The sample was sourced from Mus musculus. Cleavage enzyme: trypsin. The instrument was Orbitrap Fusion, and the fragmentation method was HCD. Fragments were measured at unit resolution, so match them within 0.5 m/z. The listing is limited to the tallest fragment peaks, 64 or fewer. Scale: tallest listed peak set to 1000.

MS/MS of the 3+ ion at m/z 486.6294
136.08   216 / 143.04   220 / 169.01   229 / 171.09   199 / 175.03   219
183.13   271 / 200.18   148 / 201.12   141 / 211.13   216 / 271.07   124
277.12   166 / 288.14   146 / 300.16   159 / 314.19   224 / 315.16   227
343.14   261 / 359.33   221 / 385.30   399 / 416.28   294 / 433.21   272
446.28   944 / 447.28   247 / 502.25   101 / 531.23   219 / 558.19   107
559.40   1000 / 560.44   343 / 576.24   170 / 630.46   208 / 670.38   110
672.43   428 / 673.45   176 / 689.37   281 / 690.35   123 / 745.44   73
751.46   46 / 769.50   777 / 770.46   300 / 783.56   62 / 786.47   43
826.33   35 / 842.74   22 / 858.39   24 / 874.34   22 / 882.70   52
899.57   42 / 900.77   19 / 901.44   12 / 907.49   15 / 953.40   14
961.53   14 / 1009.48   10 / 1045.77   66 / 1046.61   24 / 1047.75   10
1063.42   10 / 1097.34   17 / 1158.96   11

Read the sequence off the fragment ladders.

The precursor is at m/z 486.6294, its charge is 3+, and its neutral mass is 1456.866 Da.

The y series is read from the C-terminus and starts from water plus a proton (19.018):
y1 175.03: +156.01 = R
y3 359.33: +184.30 = a mass that would fit A + L/I, or P + S
y4 446.28: +86.95 = S
y5 559.40: +113.12 = L/I
y6 672.43: +113.03 = L/I
y7 769.50: +97.07 = P
y8 882.70: +113.20 = L/I
y9 1045.77: +163.07 = Y
MH+ - last y ion: 412.10 = a stretch of undetermined residues

From the N-terminus, the b series, with one proton (1.007) as its origin:
b2 171.09: +170.08 = a mass that would fit A + V, or G + L/I
b3 300.16: +129.07 = E
b5 576.24: +276.08 = a mass that would fit E + F, or E + M(+15.99), or L/I + Y
b6 689.37: +113.13 = L/I
b7 786.47: +97.10 = P
b8 899.57: +113.10 = L/I

b 300.16 plus y 1045.77 differs from the neutral mass plus two protons by 112.95 = L/I

Partial sequence: [gap 170.08]ELYLPLLS[gap 184.30]R. Mass does not tell L from I, so L stands for either.

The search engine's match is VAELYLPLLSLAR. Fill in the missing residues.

VA accounts for the 170.08 gap (calc. 170.106).
LA accounts for the 184.30 gap (calc. 184.121).
Whole peptide: calculated 1456.865 Da, measured 1456.866.

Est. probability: 0.99
Explained peaks: y5 559.40, y4 446.28, y7 769.50, y6 672.43, y7++ 385.30, y5 isotope 560.44, y7 isotope 770.46, b6 689.37, y4 isotope 447.28, y3 359.33, a2 143.04, y1 175.03, imm. Y 136.08, b2 171.09, y6 isotope 673.45, b5 576.24, b3 300.16, b6 isotope 690.35, y9 1045.77, y8 882.70, y7-H2O 751.46, b7 786.47, b8 899.57, y9 isotope 1046.61